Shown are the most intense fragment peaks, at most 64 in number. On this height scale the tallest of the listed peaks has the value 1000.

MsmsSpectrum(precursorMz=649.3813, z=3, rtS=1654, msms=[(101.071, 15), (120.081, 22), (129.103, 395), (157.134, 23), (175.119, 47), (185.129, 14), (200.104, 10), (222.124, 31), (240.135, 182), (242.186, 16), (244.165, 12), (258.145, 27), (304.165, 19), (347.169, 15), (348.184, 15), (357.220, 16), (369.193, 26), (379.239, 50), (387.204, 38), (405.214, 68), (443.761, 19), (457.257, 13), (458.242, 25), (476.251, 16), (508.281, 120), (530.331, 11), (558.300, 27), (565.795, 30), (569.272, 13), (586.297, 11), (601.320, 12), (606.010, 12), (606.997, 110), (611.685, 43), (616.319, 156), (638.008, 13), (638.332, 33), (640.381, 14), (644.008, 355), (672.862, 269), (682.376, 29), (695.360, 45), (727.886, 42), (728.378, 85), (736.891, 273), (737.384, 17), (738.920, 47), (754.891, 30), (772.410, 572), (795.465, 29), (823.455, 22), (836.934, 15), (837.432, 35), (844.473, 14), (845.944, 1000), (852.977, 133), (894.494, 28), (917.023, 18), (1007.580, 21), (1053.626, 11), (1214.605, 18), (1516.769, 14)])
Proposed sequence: IKDILNELLAKHTGQPR
Assignment confidence: fairly high
Mods: none
Precursor mass error: +5.7 ppm
Explained intensity: 11%
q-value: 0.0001
Neutral mass: 1945.122 Da
Order not fixed by the main ion series: N6-L8, G14-P16
Matched peaks: 175.12 (y1), 457.26 (y4), 558.30 (y5), 695.36 (y6), 348.18 (y6++), 823.46 (y7), 894.49 (y8), 1007.58 (y9), 682.38 (y12++), 738.92 (y13++), 795.47 (y14++), 852.98 (y15++), 917.02 (y16++), 611.69 (y16+++), 242.19 (b2), 101.07 (immonium Q)

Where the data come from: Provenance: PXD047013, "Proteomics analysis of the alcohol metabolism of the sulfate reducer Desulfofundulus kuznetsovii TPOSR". The sample comes from Desulfofundulus sp. TPOSR. Sample conditions: strain: TPOSR (DSM 110707); genome: GCF_011393055.1; material: cells; treatment: lactate (20 mM) as electron donor; time: mid-exponential phase. Digestion protease: trypsin. Instrument and fragmentation method: Orbitrap Exploris 480, HCD.